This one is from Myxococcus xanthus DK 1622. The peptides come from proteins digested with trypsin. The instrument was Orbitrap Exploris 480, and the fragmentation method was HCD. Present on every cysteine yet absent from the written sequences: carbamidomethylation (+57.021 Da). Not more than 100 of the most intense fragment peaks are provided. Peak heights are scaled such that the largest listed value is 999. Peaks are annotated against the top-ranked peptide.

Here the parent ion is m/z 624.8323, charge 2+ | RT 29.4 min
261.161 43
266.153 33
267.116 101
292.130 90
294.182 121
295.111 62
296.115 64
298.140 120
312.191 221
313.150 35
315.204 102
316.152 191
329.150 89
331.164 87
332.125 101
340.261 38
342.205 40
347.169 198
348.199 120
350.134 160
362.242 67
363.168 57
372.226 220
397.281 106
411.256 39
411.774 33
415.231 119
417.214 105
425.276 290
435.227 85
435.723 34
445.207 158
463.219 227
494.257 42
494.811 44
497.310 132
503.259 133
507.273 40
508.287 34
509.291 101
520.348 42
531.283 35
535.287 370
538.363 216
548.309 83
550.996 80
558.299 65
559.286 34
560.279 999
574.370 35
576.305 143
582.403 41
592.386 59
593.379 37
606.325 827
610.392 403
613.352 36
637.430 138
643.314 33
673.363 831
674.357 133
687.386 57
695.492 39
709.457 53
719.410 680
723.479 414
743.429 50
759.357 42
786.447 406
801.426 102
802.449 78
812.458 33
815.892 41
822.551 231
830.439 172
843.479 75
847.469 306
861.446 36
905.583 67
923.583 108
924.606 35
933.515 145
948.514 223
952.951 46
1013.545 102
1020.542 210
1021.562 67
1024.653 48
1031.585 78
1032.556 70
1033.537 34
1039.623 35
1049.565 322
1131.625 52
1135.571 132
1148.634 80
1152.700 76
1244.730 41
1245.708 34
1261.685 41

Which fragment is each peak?
347.169 -> y3 +N[+0.9840]GR | 503.259 -> y5 +GV | 560.279 -> y6 +G | 673.363 -> y7 +L | 786.447 -> y8 +L | 933.515 -> y9 +F | 1020.542 -> y10 +S | 1135.571 -> y11 +D | 316.152 -> b3 +IDS | 463.219 -> b4 +F | 576.305 -> b5 +L | 559.286 -> y11-18^2+ | 298.140 -> b3-18 | 445.207 -> b4-18 | 558.299 -> b5-18 | 435.227 -> a4 | 548.309 -> a5 | 332.125 -> internal-DSF-18 | 350.134 -> internal-DSF

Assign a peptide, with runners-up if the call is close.
IDSFLLGGVN[+0.9840]GR [0.95]

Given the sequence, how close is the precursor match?
That is an error of -0.8 ppm, since the calculated m/z is 624.8328.